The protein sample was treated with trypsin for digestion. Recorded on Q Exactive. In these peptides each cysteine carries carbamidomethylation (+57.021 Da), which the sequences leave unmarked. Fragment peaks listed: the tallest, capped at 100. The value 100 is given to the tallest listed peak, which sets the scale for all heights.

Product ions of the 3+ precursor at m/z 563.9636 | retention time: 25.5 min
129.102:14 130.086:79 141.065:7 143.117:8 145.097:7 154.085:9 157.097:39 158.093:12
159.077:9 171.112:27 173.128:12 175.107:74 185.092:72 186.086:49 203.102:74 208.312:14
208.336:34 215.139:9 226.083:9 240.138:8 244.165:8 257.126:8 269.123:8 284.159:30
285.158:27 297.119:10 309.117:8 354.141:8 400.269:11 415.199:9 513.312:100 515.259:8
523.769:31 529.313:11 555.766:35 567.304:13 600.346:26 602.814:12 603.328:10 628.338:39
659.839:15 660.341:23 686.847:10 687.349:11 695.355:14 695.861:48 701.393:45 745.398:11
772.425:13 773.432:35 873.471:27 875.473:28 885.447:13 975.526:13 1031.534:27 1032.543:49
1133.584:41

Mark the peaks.
- 244.165: y2 +PK
- 400.269: y3 +R
- 529.313: y4 +E
- 600.346: y5 +A
- 701.393: y6 +T
- 772.425: y7 +A
- 873.471: y8 +T
- 1031.534: y10 +GT
- 203.102: b2 +TT
- 129.102: y1-H2O
- 130.086: y1-NH3
- 185.092: b2-H2O
- 284.159: b3-H2O
- 175.107: a2
- 257.126: ANA internal

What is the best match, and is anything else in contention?
1. TTVANATGTTATAERPK [0.99]

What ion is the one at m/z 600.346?
m/z 600.346 is assigned as y5, that is, the last 5 residues (AERPK), charge 1+.

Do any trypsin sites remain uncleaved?
None were missed.